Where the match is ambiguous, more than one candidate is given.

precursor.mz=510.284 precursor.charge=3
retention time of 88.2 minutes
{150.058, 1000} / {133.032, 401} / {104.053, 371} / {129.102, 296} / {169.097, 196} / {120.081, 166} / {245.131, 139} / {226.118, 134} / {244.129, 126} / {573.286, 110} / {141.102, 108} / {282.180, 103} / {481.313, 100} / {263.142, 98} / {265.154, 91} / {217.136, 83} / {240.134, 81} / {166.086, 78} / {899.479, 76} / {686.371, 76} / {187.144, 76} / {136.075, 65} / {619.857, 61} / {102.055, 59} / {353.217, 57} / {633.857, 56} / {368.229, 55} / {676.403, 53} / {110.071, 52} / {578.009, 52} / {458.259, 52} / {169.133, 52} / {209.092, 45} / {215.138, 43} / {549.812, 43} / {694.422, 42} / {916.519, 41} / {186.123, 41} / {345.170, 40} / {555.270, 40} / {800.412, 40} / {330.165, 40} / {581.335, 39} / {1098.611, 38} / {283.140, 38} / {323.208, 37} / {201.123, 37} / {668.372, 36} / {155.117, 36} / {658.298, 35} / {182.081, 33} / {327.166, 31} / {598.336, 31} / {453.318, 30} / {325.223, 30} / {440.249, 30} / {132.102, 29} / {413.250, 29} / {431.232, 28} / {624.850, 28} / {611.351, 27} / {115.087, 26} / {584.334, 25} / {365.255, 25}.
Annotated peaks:
y1: 150.06
y2: 263.14
y4: 431.23
b2: 244.13
b4: 458.26
b5: 573.29
b6: 686.37
b7: 800.41
b8: 899.48
b10: 1098.61
b10 2+: 549.81
b11 2+: 598.34
b12 2+: 633.86
y2-H2O: 245.13
b2-H2O: 226.12
b3-H2O: 327.17
b4-H2O: 440.25
b5-H2O: 555.27
b12-H2O 2+: 624.85
int(AP-CO): 141.10
int(AP): 169.10
int(TL-CO): 187.14
int(TL): 215.14
int(APA): 240.13
int(PAL): 282.18
int(TLD): 330.17
int(APAL): 353.22
int(KAPA): 368.23
int(NVKA): 413.25
immonium M: 104.05
Proposed sequence: DKTLDINVKAPALM
Confidence: 0.99
Competing matches: none found
Modified residues: none
Share of listed intensity explained: 59%
Cleavages seen: 10 of 13
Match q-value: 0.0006
Neutral mass: 1527.830 Da
Cleavage: one end was not made by the enzyme

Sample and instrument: Species: Homo sapiens. Recorded for this sample: material: prefrontal cortex, sarkosyl-insoluble filament extract; clinical group: FTLD-TDP type C; extract: sarkosyl-insoluble, chymotrypsin digest; fraction: 4. The enzyme used for digestion was chymotrypsin. Acquired on Q Exactive Plus with HCD.